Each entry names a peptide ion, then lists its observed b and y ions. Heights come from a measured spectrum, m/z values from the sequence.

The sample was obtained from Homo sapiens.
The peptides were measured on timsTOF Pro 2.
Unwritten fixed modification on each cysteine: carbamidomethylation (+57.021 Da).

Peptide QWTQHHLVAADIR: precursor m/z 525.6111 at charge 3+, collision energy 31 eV
288.203 <7500> (y2);
315.145 <1307> (b2);
403.230 <2102> (y3);
409.688 <7783> (b6^2);
447.761 <6533> (y8^2);
474.267 <10000> (y4);
516.291 <9263> (y9^2);
545.304 <5283> (y5);
630.844 <8638> (y11^2);
644.373 <5112> (y6);
757.457 <3694> (y7);
894.516 <4260> (y8)

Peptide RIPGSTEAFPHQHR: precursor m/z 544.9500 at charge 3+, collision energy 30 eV
270.192 <5488> (b2);
337.678 <10000> (y5^2);
371.198 <8232> (b7^2);
406.717 <6421> (b8^2);
411.212 <4141> (y6^2);
440.236 <4836> (y3);
446.730 <4045> (y7^2);
577.295 <9443> (y4);
597.307 <8374> (b11^2);
612.346 <6699> (b6);
674.348 <3069> (y5);
741.389 <5815> (b7);
812.426 <3628> (b8);
821.417 <4697> (y6);
959.495 <2372> (b9)

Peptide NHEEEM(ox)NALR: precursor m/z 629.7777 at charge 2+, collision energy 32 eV
252.109 <10000> (b2);
359.240 <7686> (y3);
381.152 <3389> (b3);
473.283 <6777> (y4);
620.318 <6665> (y5);
639.237 <3220> (b5);
749.361 <4858> (y6);
878.404 <4067> (y7);
971.352 <4575> (b8);
1007.446 <8755> (y8)

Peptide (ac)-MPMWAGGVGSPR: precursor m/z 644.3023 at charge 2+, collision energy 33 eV
515.294 <10000> (y5);
588.231 <3909> (b4);
629.337 <8984> (y7);
659.268 <6499> (b5);
700.374 <3452> (y8);
1114.546 <4060> (y11)

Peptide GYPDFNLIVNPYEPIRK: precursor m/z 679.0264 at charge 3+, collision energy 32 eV
321.700 <4480> (y5^2);
451.758 <6514> (y7^2);
508.780 <9097> (y8^2);
513.351 <3213> (y4);
558.314 <4119> (y9^2);
614.856 <10000> (y10^2);
642.393 <3484> (y5);
801.954 <8145> (y13^2);
805.457 <4253> (y6);
859.467 <3621> (y14^2);
902.509 <4119> (y7);
907.994 <6201> (y15^2);
1115.621 <3755> (y9);
1228.705 <3394> (y10)

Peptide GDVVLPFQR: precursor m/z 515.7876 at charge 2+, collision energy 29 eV
272.124 <1500> (b3);
303.178 <2333> (y2);
371.193 <2771> (b4);
450.246 <2854> (y3);
484.277 <2834> (b5);
547.299 <10000> (y4);
660.383 <7124> (y5);
759.451 <8647> (y6);
858.520 <2125> (y7)

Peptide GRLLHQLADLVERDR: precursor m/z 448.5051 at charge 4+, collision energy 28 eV
394.225 <10000> (y6^2);
440.298 <6646> (b4);
487.257 <9658> (y8^2);
502.785 <5820> (b9^2);
543.799 <9795> (y9^2);
559.327 <8081> (b10^2);
577.357 <8491> (b5);
607.828 <8354> (y10^2);
705.415 <9316> (b6);
787.442 <4863> (y6);
973.506 <8696> (y8);
1004.564 <6230> (b9)

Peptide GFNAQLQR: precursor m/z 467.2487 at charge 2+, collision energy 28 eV
303.178 <5825> (y2);
319.140 <3650> (b3);
390.177 <2666> (b4);
416.262 <4666> (y3);
518.236 <1754> (b5);
544.320 <6875> (y4);
615.357 <7300> (y5);
631.320 <4773> (b6);
729.400 <10000> (y6)

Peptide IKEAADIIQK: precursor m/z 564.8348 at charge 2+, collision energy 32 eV
371.229 <4075> (b3);
388.255 <10000> (y3);
513.303 <5322> (b5);
616.366 <4307> (y5);
687.404 <5649> (y6);
741.414 <7456> (b7);
758.441 <7500> (y7);
887.483 <4814> (y8)

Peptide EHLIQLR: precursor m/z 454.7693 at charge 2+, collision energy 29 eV
288.203 <7998> (y2);
380.193 <7861> (b3);
416.262 <10000> (y3);
529.346 <6274> (y4);
642.430 <5791> (y5)

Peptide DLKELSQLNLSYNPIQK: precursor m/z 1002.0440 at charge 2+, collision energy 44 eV
486.256 <10000> (b4);
599.340 <9438> (b5);
599.351 <6855> (y5);
1241.674 <7134> (b11);
1404.737 <4055> (b12);
1404.748 <5454> (y12);
1517.832 <4756> (y13)

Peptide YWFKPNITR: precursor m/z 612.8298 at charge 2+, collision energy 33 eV
276.167 <3865> (y2);
350.150 <10000> (b2);
389.251 <5635> (y3);
497.218 <7046> (b3);
503.294 <3865> (y4);
600.346 <7773> (y5);
722.366 <2046> (b5);
728.441 <5591> (y6);
875.510 <5273> (y7);
1061.589 <3545> (y8)

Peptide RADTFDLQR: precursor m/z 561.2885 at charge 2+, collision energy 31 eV
343.172 <10000> (b3);
416.262 <4534> (y3);
444.220 <4399> (b4);
531.289 <7935> (y4);
591.289 <3733> (b5);
706.315 <4333> (b6);
779.405 <9600> (y6);
894.432 <8667> (y7);
947.458 <8936> (b8);
965.469 <1733> (y8)

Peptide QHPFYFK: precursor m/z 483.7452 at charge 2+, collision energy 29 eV
294.181 <5449> (y2);
457.245 <4060> (y3);
604.313 <5679> (y4);
673.309 <5938> (b5);
701.366 <10000> (y5);
820.378 <3872> (b6);
838.425 <3157> (y6)